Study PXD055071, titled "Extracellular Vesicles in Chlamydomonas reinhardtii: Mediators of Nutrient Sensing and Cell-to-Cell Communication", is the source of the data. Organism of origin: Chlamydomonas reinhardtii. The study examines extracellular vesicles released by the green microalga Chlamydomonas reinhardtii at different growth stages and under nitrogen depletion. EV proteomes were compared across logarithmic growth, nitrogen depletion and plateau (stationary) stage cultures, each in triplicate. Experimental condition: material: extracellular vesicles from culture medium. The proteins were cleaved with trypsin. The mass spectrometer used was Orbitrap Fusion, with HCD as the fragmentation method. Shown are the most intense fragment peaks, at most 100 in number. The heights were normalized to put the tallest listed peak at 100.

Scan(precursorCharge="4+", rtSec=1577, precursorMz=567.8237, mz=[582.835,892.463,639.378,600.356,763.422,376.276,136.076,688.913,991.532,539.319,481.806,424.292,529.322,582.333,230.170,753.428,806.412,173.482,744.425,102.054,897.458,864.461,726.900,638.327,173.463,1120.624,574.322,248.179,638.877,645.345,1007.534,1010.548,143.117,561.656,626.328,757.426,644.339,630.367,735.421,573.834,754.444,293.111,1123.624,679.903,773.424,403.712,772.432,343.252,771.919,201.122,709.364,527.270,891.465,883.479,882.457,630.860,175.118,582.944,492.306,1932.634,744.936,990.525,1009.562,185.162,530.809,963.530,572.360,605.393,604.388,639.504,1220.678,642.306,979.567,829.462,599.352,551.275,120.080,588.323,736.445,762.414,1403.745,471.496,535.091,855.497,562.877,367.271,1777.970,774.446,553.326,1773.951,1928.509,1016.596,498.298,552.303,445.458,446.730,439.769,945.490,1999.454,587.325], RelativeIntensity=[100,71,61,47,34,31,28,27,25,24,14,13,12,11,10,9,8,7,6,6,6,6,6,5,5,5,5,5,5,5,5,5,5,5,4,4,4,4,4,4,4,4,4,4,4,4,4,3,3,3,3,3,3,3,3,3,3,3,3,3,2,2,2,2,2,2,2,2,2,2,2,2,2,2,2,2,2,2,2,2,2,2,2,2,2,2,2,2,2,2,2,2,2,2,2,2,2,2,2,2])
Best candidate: (tmt)-IGEAYEVLSDDNK(tmt)K(tmt), 0.99
Molecular formula: C92[13C]12H169N20[15N]3O32 | Error: +1.7 ppm | Share of listed intensity explained: 72% | Bond coverage: 12 of 13 | Residues the ladder does not order: G2-E3
Annotated peaks: 582.835 y6(2+); 892.463 b6; 639.378 y7(2+); 600.356 b4; 763.422 b5; 376.276 y1; 136.076 Imm-Y; 688.913 y8(2+); 991.532 b7; 539.319 y5(2+); 481.806 y4(2+); 424.292 y3(2+); 529.322 b3; 230.170 intact tag; 753.428 y9(2+); 744.425 y9-H2O(2+); 102.054 Imm-E; 574.322 y6-NH3(2+); 630.367 y7-H2O(2+); 735.421 a5; 573.834 y6-H2O(2+); 293.111 int YE; 679.903 y8-H2O(2+); 343.252 b1; 201.122 int LS; 630.860 y7-NH3(2+); 530.809 y5-NH3(2+); 963.530 a7; 572.360 a4; 367.271 y2(2+)